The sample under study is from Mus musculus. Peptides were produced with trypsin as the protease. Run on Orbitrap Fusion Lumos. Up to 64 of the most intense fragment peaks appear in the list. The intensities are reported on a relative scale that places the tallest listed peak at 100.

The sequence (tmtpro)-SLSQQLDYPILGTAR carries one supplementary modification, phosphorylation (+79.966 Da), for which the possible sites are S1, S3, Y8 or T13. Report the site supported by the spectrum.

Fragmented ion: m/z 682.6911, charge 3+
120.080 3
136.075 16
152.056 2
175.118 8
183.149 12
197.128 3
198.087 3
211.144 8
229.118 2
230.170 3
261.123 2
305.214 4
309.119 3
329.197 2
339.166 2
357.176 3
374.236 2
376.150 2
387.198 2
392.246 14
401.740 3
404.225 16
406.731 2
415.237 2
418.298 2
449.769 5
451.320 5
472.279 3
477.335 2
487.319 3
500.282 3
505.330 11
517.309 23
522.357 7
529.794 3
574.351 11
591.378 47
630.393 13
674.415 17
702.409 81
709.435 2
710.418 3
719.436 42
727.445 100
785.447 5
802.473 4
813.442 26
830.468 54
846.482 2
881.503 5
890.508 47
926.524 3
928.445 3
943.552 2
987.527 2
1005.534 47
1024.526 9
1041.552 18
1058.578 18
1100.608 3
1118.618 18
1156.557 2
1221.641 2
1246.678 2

A fit to b1 at 392.246 and b2 at 505.330 is obtained with S3 and not with S1. Localization to S3 is in line with y8 at 890.508, y9 at 1005.534 and y10 at 1118.618; localization to Y8 is not. On the basis of y7 at 727.445, y8 at 890.508 and y9 at 1005.534, the site that fits is S3, not T13. The site is S3, and the peptide is written (tmtpro)-SLS(ph)QQLDYPILGTAR.

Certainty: confident, 99%
Marked peaks:
- y1, 175.118
- y4, 404.225
- y5, 517.309
- y6, 630.393
- y7, 727.445
- y8, 890.508
- y9, 1005.534
- y10, 1118.618
- y11, 1246.678
- b1, 392.246
- b2, 505.330
- b5, 928.445
- b7, 1156.557
- y4-NH3, 387.198
- y5-NH3, 500.282
- y7-H2O, 709.435
- y7-NH3, 710.418
- y9-H2O, 987.527
- y10-H2O, 1100.608
- b2-H2O, 487.319
- b3-H3PO4, 574.351
- b4-H3PO4, 702.409
- b5-H3PO4, 830.468
- b6-H3PO4, 943.552
- b7-H3PO4, 1058.578
- b8-H3PO4, 1221.641
- a2, 477.335
- int. PI-CO, 183.149
- int. PI, 211.144
- int. LD, 229.118
- int. YP, 261.123
- int. QLD, 357.176
- int. DYP, 376.150
- immonium Y, 136.075
- cleaved tag, 305.214